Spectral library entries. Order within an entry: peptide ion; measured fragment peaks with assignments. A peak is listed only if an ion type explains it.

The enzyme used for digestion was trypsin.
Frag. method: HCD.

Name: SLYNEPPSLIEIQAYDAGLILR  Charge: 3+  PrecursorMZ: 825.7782
173.129, 28 a2
175.119, 21 y1
201.123, 22 b2
215.139, 8 int(IE-CO)
225.123, 7 int(IE-H2O)
227.174, 6 int(LI)
242.150, 17 int(IQ)
243.134, 9 int(IE)
244.093, 17 int(NE)
278.113, 21 int(YN)
282.145, 9 int(PPS)
288.203, 15 y2
391.198, 4 int(LYN)
395.230, 21 int(PPSL)
401.287, 13 y3
407.156, 14 int(YNE)
508.312, 29 int(PPSLI)
514.376, 7 y4
551.305, 11 y10-H2O++
571.392, 36 y5
590.243, 8 b5-NH3
607.272, 38 b5
637.356, 59 int(PPSLIE)
642.429, 85 y6
757.456, 66 y7
801.385, 9 b7
888.415, 9 b8
920.521, 97 y8
935.024, 38 y17++
983.481, 7 b9-H2O
984.469, 7 b9-NH3
991.555, 100 y9
1001.492, 25 b9
1101.603, 13 y10-H2O
1102.588, 28 y10-NH3
1114.575, 9 b10
1119.618, 63 y10
1226.598, 7 b11-NH3
1232.698, 27 y11
1243.631, 17 b11
1356.696, 7 b12
1361.748, 19 y12
Confidence: near certain, 99%

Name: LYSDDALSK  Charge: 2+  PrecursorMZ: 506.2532
147.113, 15 y1
201.123, 2 y4-NH3++
203.065, 3 int(SD)
216.134, 3 y2-H2O
223.107, 5 int(YS-CO)
234.144, 34 y2
249.159, 82 a2
251.104, 2 int(YS)
258.145, 8 y5-H2O++
277.155, 10 b2
302.097, 5 int(DDA)
318.092, 16 int(SDD)
347.229, 13 y3
389.130, 31 int(SDDA)
418.266, 11 y4
533.294, 14 y5
648.321, 12 y6
717.342, 7 y7-H2O
735.350, 100 y7
880.408, 9 y8-H2O
898.414, 33 y8
Confidence: near certain, 99%

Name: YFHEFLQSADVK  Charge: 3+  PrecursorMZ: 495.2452
147.113, 58 y1
159.076, 13 int(SA)
228.171, 5 y2-H2O
246.181, 100 y2
267.109, 23 int(HE)
274.103, 48 int(SAD)
283.144, 12 a2
285.134, 22 int(FH)
361.208, 19 y3
396.165, 11 int(FHE-H2O)
402.161, 7 int(QSAD)
414.175, 39 int(FHE)
430.186, 5 b3-H2O
432.245, 22 y4
448.197, 37 b3
519.277, 89 y5
527.260, 5 int(HEFL)
549.245, 7 a4
561.248, 14 int(FHEF)
577.240, 53 b4
629.322, 22 y6-H2O
630.312, 49 y6-NH3
647.336, 37 y6
696.311, 22 a5
724.307, 58 b5
837.387, 22 b6
Confidence: near certain, 99%

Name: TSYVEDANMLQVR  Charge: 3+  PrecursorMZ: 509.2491
158.092, 10 y1-NH3
161.092, 16 a2
171.076, 4 b2-H2O
175.119, 30 y1
189.087, 13 b2
201.123, 16 int(VE-CO)
223.108, 6 int(SY-CO)
229.118, 11 int(VE)
235.144, 22 int(YV-CO)
242.149, 4 int(LQ)
251.102, 6 int(SY)
257.160, 8 y2-NH3
263.138, 8 int(YV)
274.187, 25 y2
334.139, 28 b3-H2O
344.145, 6 int(VED)
352.150, 19 b3
384.236, 11 y3-H2O
385.219, 13 y3-NH3
402.245, 99 y3
451.224, 11 b4
498.305, 5 y4-NH3
507.211, 5 int(YVED)
515.330, 100 y4
580.263, 5 b5
646.369, 42 y5
677.278, 4 b6-H2O
695.284, 10 b6
743.393, 9 y6-NH3
748.316, 6 b7-H2O
760.414, 26 y6
831.457, 6 y7
863.351, 5 b8-NH3
929.456, 5 y8-NH3
946.478, 8 y8
1058.503, 6 y9-NH3
1075.523, 8 y9
Confidence: near certain, 99%

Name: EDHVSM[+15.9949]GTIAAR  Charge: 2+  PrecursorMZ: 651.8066
158.090, 3 y1-NH3
175.118, 19 y1
209.138, 7 int(HV-CO)
237.134, 8 int(HV)
253.091, 4 int(DH)
317.192, 6 y3
364.123, 49 b3-H2O
382.134, 62 b3
430.274, 4 y4
453.207, 5 a4
463.192, 7 b4-H2O
481.202, 5 b4
497.775, 7 y10-CH4SO++
529.770, 15 y10++
588.344, 16 y6
642.799, 6 precursor-H2O++
643.305, 7 precursor-H2O++ 13C
671.384, 14 y7-CH4SO
758.412, 100 y8-CH4SO
822.410, 45 y8
857.479, 31 y9-CH4SO
921.483, 14 y9
Confidence: near certain, 99%

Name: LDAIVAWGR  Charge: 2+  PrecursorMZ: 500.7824
157.133, 12 int(AI-CO)
158.092, 2 y1-NH3
159.092, 6 imm(W)
175.119, 10 y1
185.128, 6 int(AI)
185.165, 2 int(IV-CO)
187.071, 2 int(DA)
201.123, 19 a2
213.159, 2 int(IV)
215.114, 5 y2-NH3
229.118, 63 b2
232.140, 7 y2
258.124, 5 int(AW)
272.161, 4 a3
282.145, 4 b3-H2O
284.197, 4 int(AIV)
300.155, 51 b3
385.244, 9 a4
399.226, 5 int(DAIV)
401.193, 9 y3-NH3
413.239, 3 b4
418.219, 15 y3
472.233, 3 y4-NH3
489.257, 50 y4
571.304, 2 y5-NH3
588.325, 100 y5
701.406, 29 y6
772.446, 45 y7
887.473, 28 y8
Confidence: near certain, 99%